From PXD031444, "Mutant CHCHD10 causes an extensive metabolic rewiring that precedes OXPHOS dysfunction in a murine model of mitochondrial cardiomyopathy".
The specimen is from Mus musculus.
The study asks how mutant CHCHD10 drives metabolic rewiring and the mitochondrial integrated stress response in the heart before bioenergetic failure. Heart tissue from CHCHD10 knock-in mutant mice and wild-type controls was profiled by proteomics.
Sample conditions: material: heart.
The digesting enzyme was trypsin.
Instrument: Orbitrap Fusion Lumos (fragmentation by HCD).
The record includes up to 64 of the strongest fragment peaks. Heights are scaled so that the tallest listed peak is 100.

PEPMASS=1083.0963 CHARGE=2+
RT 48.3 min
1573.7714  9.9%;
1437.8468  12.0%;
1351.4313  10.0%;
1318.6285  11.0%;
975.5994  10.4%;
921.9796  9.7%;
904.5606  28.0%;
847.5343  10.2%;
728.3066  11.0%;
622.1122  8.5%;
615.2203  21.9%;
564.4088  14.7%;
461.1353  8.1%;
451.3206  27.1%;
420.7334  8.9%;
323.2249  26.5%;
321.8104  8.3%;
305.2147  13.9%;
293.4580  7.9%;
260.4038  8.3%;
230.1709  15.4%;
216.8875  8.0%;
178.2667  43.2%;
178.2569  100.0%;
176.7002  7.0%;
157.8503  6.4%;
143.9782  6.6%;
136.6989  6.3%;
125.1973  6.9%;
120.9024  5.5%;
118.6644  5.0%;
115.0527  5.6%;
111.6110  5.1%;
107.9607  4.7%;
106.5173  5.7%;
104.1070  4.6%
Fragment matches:
451.3206: y1 +K[TMTpro]
564.4088: y2 +L
847.5343: y4 +PW
904.5606: y5 +G
975.5994: y6 +A
1318.6285: b10
305.2147: cleaved tag
Possible identities:
1) [TMTpro]-C[Carbamidomethyl]TTDHISAAGPWLK[TMTpro] - 0.90
Mods: a TMTpro tag on the N-terminus, carbamidomethylation on C1 and a TMTpro tag on K14 | Formula: C84[13C]14H155N21[15N]4O27S | Error: +8.5 ppm | Matched intensity: 23% | Backbone bonds with an ion: 5 of 13 | Protein match: Aconitate hydratase, mitochondrial (Aco2, Q99KI0) | Taxon: Mus musculus | Neutral mass: 2164.178 Da